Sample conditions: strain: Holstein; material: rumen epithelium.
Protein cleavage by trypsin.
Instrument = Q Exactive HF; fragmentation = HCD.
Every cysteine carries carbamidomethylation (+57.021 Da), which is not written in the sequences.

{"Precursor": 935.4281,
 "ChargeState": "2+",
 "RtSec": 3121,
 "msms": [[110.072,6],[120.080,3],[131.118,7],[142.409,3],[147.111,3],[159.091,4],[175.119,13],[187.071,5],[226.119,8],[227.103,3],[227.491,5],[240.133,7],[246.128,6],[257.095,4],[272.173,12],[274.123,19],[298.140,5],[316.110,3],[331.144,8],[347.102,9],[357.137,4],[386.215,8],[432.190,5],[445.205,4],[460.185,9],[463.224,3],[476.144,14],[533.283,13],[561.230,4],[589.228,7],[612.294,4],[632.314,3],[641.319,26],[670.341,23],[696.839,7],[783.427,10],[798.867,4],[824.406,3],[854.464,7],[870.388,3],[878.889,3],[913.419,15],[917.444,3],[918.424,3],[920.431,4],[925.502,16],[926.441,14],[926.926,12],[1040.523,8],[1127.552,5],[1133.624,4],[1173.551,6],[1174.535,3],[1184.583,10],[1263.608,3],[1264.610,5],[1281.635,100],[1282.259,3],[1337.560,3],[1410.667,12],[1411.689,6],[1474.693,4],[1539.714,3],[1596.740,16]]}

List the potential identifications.
LCGEEPGSDAALHFNPR [0.99]

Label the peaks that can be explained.
110.072 = H immonium | 120.080 = F immonium | 175.119 = y1+ | 187.071 = int. GE | 227.103 = int. EP | 246.128 = a2+ | 272.173 = y2+ | 274.123 = b2+ | 331.144 = b3+ | 347.102 = int. CGE | 386.215 = y3+ | 432.190 = a4+ | 460.185 = b4+ | 476.144 = int. CGEE | 533.283 = y4+ | 561.230 = a5+ | 589.228 = b5+ | 632.314 = y12-H2O++ | 641.319 = y12++ | 670.341 = y5+ | 696.839 = y13-H2O++ | 783.427 = y6+ | 798.867 = y15++ | 854.464 = y7+ | 878.889 = y16++ | 925.502 = y8+ | 926.926 = prec-NH3++ | 1040.523 = y9+ | 1127.552 = y10+ | 1184.583 = y11+ | 1263.608 = y12-H2O+ | 1264.610 = y12-NH3+ | 1281.635 = y12+ | 1410.667 = y13+ | 1539.714 = y14+ | 1596.740 = y15+

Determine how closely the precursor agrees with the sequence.
The calculated value is m/z 935.4310, and the resulting error is -3.2 ppm.

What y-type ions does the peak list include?
y1, y2, y3, y4, y5, y6, y7, y8, y9, y10, y11, y12, y13, y14, y15 and y16.

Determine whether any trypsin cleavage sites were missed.
No site was missed.